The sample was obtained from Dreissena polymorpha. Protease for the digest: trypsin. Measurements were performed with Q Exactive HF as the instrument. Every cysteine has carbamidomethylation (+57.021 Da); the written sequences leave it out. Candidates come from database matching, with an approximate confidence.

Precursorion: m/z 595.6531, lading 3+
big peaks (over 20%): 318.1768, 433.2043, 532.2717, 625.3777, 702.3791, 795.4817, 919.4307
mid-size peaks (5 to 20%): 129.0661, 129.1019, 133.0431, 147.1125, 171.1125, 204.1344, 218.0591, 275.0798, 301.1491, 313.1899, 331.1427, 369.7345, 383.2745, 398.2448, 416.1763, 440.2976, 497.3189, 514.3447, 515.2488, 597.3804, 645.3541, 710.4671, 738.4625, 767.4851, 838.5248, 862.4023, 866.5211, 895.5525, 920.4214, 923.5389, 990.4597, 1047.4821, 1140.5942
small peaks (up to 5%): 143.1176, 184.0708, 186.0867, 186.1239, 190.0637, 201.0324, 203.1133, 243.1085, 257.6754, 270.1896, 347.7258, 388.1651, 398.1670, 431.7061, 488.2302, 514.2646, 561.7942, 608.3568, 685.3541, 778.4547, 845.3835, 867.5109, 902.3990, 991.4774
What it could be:
#1 RILGGQLGAGCGLVDNGK, probability 99%
Mods: only the fixed ones | Calculated mass: 1783.9363 Da | Precursor error: +0.7 ppm | Matched intensity: 91% | Bond coverage: 16 of 17 | Protein match: Reelin (DPMN_131701, A0A9D4FR46) | Taxon: Dreissena polymorpha | Observed mass: 1783.937 Da
Labelled peaks:
129.0661 internal GA
129.1019 y1-H2O
133.0431 imm. C(cam)
143.1176 internal LG-CO
147.1125 y1
171.1125 internal LG
186.0867 internal GQ
186.1239 y2-H2O
190.0637 internal GC-CO
204.1344 y2
218.0591 internal GC
243.1085 internal GGQ
270.1896 b2
275.0798 internal GCG
301.1491 y3-NH3
313.1899 b6(2+)
318.1768 y3
331.1427 internal CGL
369.7345 b7(2+)
383.2745 b3
388.1651 internal GCGL
398.2448 b8(2+)
416.1763 y4-NH3
431.7061 y8(2+)
433.2043 y4
440.2976 b4
497.3189 b5
514.2646 y5-H2O
515.2488 y5-NH3
532.2717 y5
561.7942 b12-H2O(2+)
597.3804 a6
608.3568 b6-NH3
625.3777 b6
645.3541 y6
685.3541 y7-NH3
702.3791 y7
710.4671 a7
738.4625 b7
767.4851 a8
778.4547 b8-NH3
795.4817 b8
838.5248 a9
845.3835 y8-NH3
862.4023 y8
866.5211 b9
902.3990 y9-NH3
919.4307 y9
923.5389 b10
990.4597 y10
1047.4821 y11
1140.5942 b12